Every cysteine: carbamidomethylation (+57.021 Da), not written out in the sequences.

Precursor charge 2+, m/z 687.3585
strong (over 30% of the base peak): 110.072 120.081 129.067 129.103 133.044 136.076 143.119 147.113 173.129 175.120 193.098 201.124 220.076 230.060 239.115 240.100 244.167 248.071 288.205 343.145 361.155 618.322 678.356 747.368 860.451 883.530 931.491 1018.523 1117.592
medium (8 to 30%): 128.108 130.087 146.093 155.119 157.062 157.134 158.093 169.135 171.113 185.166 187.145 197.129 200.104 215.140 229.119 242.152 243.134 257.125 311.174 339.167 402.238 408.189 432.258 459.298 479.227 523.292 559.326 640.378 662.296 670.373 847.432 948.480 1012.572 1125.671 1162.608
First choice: QQVSALEGELSGR
How sure: 99%
Elemental formula: C56H96N18O22
Precursor error: +5.7 ppm
Explained intensity: 30%
Bonds covered: 8 of 12
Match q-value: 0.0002
Protein match: KN motif and ankyrin repeat domain-containing protein 4 (KANK4, Q5T7N3)
Position in protein: 347-359
Precursor neutral mass: 1372.702 Da
Fragment matches:
158.09	y1-NH3
175.12	y1
239.12	b2-H2O
240.10	b2-NH3
257.13	b2
339.17	b3-NH3
432.26	y4
618.32	y6
678.36	parent-H2O²⁺
747.37	y7
860.45	y8
931.49	y9
1018.52	y10
1117.59	y11

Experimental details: The sample derives from Homo sapiens. Recorded for this sample: material: integrin adhesion complexes from keratinocytes; time: 72 h culture; extract: DTBP-crosslinked integrin adhesion complex isolation, in-gel trypsin digestion. Proteins were cut into peptides with trypsin. Measurements were performed with Q Exactive HF as the instrument.